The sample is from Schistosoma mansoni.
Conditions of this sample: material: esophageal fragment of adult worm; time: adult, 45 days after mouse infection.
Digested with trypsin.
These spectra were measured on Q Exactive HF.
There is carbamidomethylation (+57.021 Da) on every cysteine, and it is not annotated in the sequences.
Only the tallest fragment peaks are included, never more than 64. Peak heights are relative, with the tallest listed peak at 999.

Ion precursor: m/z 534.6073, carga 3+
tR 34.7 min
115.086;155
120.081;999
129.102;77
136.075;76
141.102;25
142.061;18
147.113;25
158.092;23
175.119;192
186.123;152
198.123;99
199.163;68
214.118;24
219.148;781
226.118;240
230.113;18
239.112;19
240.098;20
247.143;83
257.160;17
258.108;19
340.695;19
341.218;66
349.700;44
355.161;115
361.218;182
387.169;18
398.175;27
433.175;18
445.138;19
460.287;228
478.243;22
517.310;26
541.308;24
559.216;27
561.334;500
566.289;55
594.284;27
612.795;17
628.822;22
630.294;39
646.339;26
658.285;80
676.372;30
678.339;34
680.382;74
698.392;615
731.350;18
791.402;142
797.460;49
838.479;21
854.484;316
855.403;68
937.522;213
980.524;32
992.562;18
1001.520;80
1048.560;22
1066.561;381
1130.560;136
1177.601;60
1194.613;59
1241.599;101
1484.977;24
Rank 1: FVPQEM[+15.9949]GVHTVSVR 0.99
Monoisotopic mass: 1600.8032 Da | Backbone bonds with an ion: 10 of 13 | Measured neutral mass: 1600.800 Da
Fragment annotation: 120.081 = Imm-F, 158.092 = y1-17, 175.119 = y1, 198.123 = int(PQ-28), 219.148 = a2, 226.118 = int(PQ), 230.113 = int(QE-28), 239.112 = int(HT), 240.098 = int(QE-18), 247.143 = b2, 257.160 = y2-17, 258.108 = int(QE), 340.695 = y6-18^2, 349.700 = y6^2, 355.161 = int(PQE), 361.218 = y3, 433.175 = int(EM[+15.9949]GV), 460.287 = y4, 559.216 = int(PQEM[+15.9949]G), 561.334 = y5, 646.339 = y12-64^2, 658.285 = int(PQEM[+15.9949]GV), 678.339 = y12^2, 680.382 = y6-18, 698.392 = y6, 797.460 = y7, 854.484 = y8, 937.522 = y9-64, 1001.520 = y9, 1066.561 = y10-64, 1130.560 = y10, 1177.601 = b11-64, 1194.613 = y11-64, 1241.599 = b11